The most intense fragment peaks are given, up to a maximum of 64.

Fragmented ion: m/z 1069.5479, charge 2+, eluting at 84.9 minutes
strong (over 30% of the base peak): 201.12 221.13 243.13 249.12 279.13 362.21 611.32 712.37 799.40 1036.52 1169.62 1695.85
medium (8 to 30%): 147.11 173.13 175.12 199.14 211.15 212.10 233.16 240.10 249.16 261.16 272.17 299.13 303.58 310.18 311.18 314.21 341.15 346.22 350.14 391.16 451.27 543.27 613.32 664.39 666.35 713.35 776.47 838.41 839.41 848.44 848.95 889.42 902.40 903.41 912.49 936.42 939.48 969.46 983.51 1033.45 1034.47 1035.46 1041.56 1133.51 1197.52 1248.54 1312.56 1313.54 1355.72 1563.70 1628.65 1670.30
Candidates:
* SLLEPENSVVSALSPYFGTK, probability 0.99
Mods: none; Calculated mass: 2137.0943 Da; Mass error: -6.1 ppm; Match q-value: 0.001; Precursor neutral mass: 2137.081 Da; Order not shown by the fragments: S1-L2, P5-N7, S8-V9, V10-S11, P15-T19
Explained peaks: y1 147.11 | a2 173.13 | b2 201.12 | b3 314.21 | int. PEN 341.15 | y6 712.37 | y7 799.40 | y16++ 848.44 | y8 912.49 | y9 983.51 | y11 1169.62 | y13 1355.72 | y16 1695.85

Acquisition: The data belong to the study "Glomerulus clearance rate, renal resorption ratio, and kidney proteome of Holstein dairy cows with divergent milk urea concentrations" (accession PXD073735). The sample was obtained from Bos taurus. Experimental condition: strain: German Holstein; material: kidney cortex and medulla; medium: total mixed ration, 15% crude protein. Enzyme used for proteolysis: trypsin. Acquisition instrument: Q Exactive HF.